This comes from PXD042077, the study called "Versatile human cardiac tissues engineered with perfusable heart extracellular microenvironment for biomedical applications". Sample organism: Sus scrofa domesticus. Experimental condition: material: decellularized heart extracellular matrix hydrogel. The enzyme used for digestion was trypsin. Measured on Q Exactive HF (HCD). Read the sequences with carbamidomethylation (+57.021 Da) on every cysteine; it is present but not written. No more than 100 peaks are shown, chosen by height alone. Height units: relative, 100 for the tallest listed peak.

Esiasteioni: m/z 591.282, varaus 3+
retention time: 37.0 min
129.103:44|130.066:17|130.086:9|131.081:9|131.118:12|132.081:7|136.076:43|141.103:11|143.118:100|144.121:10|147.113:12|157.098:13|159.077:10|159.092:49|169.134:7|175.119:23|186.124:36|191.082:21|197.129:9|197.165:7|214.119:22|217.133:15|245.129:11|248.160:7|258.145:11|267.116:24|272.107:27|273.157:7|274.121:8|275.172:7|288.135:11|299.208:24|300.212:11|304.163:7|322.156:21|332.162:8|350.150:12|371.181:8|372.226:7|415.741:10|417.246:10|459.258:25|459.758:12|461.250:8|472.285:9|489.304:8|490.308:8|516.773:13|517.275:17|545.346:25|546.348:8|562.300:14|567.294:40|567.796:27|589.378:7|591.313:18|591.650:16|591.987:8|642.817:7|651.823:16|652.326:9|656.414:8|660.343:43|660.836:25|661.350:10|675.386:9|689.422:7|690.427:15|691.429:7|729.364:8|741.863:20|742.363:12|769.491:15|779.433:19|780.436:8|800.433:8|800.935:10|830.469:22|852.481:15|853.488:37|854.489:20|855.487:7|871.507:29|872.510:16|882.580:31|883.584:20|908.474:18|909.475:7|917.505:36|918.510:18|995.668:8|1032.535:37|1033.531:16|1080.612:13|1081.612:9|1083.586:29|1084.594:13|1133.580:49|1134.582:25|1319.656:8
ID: GTMYWTDSGLDKIER (0.99)
Calculated mass: 1770.8247 Da
Explained intensity: 37%
Measured neutral mass: 1770.824 Da
Stretches of unproven order: G1-T2, G9-D11
Annotation: y(1)+ +R 175.119 | y(2)+ +E 304.163 | y(3)+ +I 417.246 | y(4)+ +K 545.346 | y(7)+ +GLD 830.469 | y(7)++ 415.741 | y(8)+ +S 917.505 | y(8)++ 459.258 | y(9)+ +D 1032.535 | y(9)++ 516.773 | y(10)+ +T 1133.580 | y(10)++ 567.294 | y(11)+ +W 1319.656 | y(12)++ +Y 741.863 | b(2)+ +GT 159.077 | y(11)-NH3++ 651.823 | b(3)-H2O+ 272.107 | a(2)+ 131.081 | internal SGL 258.145 | Imm-Y 136.076 | Imm-W 159.092 | y(8)++ M+1 459.758 | y(9)++ M+1 517.275 | y(4)+ M+1 546.348 | y(10)++ M+1 567.796 | y(11)-NH3++ M+1 652.326 | y(12)++ M+1 742.363 | y(8)+ M+1 918.510 | y(9)+ M+1 1033.531 | y(10)+ M+1 1134.582
Further peaks fit a co-eluting peptide: VGGIYTVLQTK, 2+, precursor 589.84. Ions: y(1)+ 147.113 | b(2)+ 157.098 | b(3)+ 214.119 | y(2)+ 248.160 | y(4)+ 489.304 | b(6)+ 591.313 | y(6)+ 689.422 | y(7)+ 852.481